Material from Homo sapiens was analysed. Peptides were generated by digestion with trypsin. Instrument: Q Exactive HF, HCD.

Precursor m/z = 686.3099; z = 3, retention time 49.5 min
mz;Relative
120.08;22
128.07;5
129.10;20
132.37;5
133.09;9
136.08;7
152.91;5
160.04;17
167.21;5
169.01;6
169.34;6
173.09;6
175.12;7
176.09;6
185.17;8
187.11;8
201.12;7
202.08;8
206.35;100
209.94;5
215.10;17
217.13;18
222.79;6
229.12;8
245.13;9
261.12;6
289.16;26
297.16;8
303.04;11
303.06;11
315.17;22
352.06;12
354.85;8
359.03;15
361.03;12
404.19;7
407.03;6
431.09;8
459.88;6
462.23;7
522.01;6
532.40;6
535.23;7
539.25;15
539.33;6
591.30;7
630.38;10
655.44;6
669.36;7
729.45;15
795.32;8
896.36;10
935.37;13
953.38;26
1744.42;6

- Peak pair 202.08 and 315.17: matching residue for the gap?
  Gap 113.09: leucine or isoleucine (L/I), residue mass 113.08.

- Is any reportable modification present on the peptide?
  No modifications to list.

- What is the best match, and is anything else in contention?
  * NSLFVGESGNVGTEMMDNR, probability 99%

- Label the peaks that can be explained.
  953.38 (y8) | 289.16 (y2) | 315.17 (b3) | 120.08 (Imm-F) | 935.37 (y8-H2O) | 896.36 (y7) | 297.16 (b3-H2O) | 795.32 (y6) | 202.08 (b2) | 404.19 (y3) | 175.12 (y1) | 462.23 (b4) | 535.23 (y4)

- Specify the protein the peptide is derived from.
  Cell migration-inducing and hyaluronan-binding protein (CEMIP, Q8WUJ3), residues 835 to 853.

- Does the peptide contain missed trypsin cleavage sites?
  None.